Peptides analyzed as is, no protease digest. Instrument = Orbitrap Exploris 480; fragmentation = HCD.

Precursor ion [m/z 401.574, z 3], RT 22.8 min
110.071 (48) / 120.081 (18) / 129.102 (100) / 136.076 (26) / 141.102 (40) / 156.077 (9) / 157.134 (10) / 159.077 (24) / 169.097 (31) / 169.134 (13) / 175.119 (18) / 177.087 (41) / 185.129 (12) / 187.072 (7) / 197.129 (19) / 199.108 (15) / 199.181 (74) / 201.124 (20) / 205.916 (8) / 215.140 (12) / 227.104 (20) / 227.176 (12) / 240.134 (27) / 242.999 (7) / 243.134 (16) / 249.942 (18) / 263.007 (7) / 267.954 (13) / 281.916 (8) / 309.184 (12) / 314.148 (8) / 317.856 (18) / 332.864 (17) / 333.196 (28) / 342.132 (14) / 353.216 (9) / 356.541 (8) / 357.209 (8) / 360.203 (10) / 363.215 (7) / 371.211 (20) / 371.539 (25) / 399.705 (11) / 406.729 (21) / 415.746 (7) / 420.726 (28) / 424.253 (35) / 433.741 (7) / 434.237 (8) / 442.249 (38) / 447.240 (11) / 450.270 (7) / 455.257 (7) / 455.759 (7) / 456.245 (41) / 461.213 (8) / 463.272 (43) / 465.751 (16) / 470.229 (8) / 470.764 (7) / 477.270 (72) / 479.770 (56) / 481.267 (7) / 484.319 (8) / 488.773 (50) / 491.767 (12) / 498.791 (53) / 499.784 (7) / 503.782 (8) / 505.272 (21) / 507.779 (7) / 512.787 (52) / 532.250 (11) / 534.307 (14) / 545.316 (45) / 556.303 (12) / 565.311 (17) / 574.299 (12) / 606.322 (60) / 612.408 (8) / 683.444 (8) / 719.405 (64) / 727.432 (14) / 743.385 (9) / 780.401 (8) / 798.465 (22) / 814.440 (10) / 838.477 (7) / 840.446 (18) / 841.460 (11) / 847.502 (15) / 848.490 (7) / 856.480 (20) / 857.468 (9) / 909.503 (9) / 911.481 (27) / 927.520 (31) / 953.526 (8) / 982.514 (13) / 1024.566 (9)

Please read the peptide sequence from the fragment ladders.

Converting the precursor at m/z 401.574 (3+) to neutral mass gives 1201.700 Da.

In the y series, reading runs from the C-terminus and begins at water plus a proton (19.018):
y1 175.119: +156.101 = R
y ion 505.272: +330.153 = a gap of unknown composition
y ion 606.322: +101.050 = T
y ion 719.405: +113.083 = L/I
y ion 847.502: +128.097 = K
What is left from the last y ion to MH+: 355.21 = a gap of unknown composition

b ladder from the N-terminus, baseline proton = 1.007:
b2 227.176: +226.169 = a gap consistent with L/I + L/I
b4 484.319: +257.143 = a gap (could be E + K, or R + T, in either order)

Across the two ladders, b 227.176 to the complement of y 847.502: 129.04 = E

That gives [226.169]EKLT[330.153]R; these steps do not settle the rest. Each L may be isoleucine.

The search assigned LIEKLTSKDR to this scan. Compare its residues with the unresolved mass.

- LI: calculated 226.168, observed 226.169
- SKD: calculated 330.154, observed 330.153
The whole peptide comes to 1201.703 Da, against 1201.700 measured.

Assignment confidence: high
Ion assignments:
- 175.119: y1
- 505.272: y4
- 606.322: y5
- 719.405: y6
- 360.203: y6++
- 847.502: y7
- 424.253: y7++
- 488.773: y8++
- 545.316: y9++
- 227.176: b2
- 484.319: b4
- 415.746: y7-NH3++
- 479.770: y8-H2O++
- 199.181: a2